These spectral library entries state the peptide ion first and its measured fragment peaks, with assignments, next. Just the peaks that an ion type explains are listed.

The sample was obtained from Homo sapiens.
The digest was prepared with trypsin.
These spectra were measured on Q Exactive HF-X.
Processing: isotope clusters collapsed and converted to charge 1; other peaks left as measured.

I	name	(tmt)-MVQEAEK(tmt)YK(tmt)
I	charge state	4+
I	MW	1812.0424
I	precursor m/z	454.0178
# m/z;intensité;attribution
101.071;5;imm Q
102.055;12;imm E
136.076;16;imm Y
230.171;100;whole tag
333.216;8;a1+
361.212;34;b1+
376.277;46;y1+
432.286;5;a2+
460.280;25;b2+
539.341;9;y2+
588.339;11;b3+
717.383;6;b4+
896.599;15;y3+
1007.632;4;y4-H2O+
1025.643;19;y4+
1096.681;16;y5+
1225.724;8;y6+
$$$$
Estimated confidence: 99%

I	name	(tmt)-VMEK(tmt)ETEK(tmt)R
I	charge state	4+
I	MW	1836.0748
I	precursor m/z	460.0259
# m/z;intensité;attribution
102.055;5;imm E
104.053;2;imm M
112.087;3;imm R-NH3
158.093;3;y1-NH3+
175.119;16;y1+
230.171;36;whole tag
301.244;4;a1+
515.351;3;y2-NH3+
532.378;25;y2+
589.322;5;b3+
762.469;15;y4+
946.582;12;b4+
1047.629;5;a5+
1075.624;13;b5+
1158.660;3;b6-H2O+
1248.770;5;y6+
1277.719;5;a7+
1305.715;8;b7+
1491.823;2;y8-NH3+
1837.085;100;parent+
$$$$
Estimated confidence: 99%

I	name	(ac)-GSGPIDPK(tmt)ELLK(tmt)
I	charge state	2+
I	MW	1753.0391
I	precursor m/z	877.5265
# m/z;intensité;attribution
102.055;2;imm E
226.083;3;b3-H2O+
230.171;68;whole tag
244.094;6;b3+
326.172;4;internal-PID
341.146;3;b4+
376.277;18;y1+
383.193;2;internal-GPID
489.361;5;y2+
584.362;5;internal-PK(tmt)E
602.445;5;y3+
697.446;4;internal-PK(tmt)EL
731.489;4;y4+
810.531;4;internal-PK(tmt)ELL
1023.570;2;b8+
1088.748;2;y5+
1152.613;2;b9+
1185.801;100;y6+
1300.827;4;y7+
1754.048;11;parent+
$$$$
Estimated confidence: 99%

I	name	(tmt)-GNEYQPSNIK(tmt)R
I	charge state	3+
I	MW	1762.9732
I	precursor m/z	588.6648
# m/z;intensité;attribution
101.071;22;imm Q
102.055;7;imm E
112.087;6;imm R-NH3
136.076;67;imm Y
158.093;5;y1-NH3+
175.119;43;y1+
230.171;100;whole tag
287.192;10;b1+
299.136;7;internal-PSN
401.235;19;b2+
472.298;13;y6++
502.284;22;a3+
515.351;12;y2-NH3+
530.279;94;b3+
665.348;17;a4+
693.342;46;b4+
742.481;6;y4-NH3+
759.505;5;y4+
793.406;11;a5+
821.401;17;b5+
926.565;17;y6-NH3+
943.590;18;y6+
1071.655;14;y7+
1119.526;5;b8+
$$$$
Estimated confidence: 99%

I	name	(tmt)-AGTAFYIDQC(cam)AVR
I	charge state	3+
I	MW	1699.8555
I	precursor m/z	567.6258
# m/z;intensité;attribution
120.081;43;imm F
133.043;5;imm C(cam)
136.076;75;imm Y
158.093;5;y1-NH3+
175.119;27;y1+
230.171;100;whole tag
301.207;5;b1+
358.230;5;b2+
431.286;6;a3+
459.278;19;b3+
505.257;5;y4+
530.315;45;b4+
616.288;5;y5-NH3+
633.315;18;y5+
649.389;14;a5+
677.384;36;b5+
748.343;23;y6+
$$$$
Estimated confidence: 99%